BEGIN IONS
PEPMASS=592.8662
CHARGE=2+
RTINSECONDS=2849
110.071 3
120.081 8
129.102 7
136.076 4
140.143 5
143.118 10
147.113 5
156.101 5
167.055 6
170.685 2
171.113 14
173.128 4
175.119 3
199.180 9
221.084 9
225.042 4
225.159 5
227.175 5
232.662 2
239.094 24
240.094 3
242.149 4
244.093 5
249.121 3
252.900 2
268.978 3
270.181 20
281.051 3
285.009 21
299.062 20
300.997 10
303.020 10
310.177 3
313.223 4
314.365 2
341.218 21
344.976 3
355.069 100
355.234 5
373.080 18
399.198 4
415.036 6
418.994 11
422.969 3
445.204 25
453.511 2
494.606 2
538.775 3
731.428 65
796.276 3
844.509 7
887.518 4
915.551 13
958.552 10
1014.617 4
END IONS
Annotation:
- y6, 731.428
- b4, 341.218
- b3, 270.181
- b2, 171.113
- y8, 915.551
- a2, 143.118
- y7, 844.509
- y1-H2O, 129.102
- y1, 147.113
- a4, 313.223
- y9, 1014.617
Candidate sequences:
#1 GIVAIPK[Lactyl]SLSK (confidence 0.90)
Molecular formula: C54H97N13O16
Monoisotopic mass: 1183.7176 Da
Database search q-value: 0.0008
Neutral mass: 1183.718 Da

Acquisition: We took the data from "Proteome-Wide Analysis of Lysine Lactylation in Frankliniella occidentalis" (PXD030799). Sample origin: Frankliniella sp. BIOUG14947-G11. Sample conditions: material: whole insect; extract: anti-lactyllysine immunoaffinity enrichment. The proteins had been digested by trypsin. The measurements used Q Exactive HF as the mass spectrometer and HCD for fragmentation.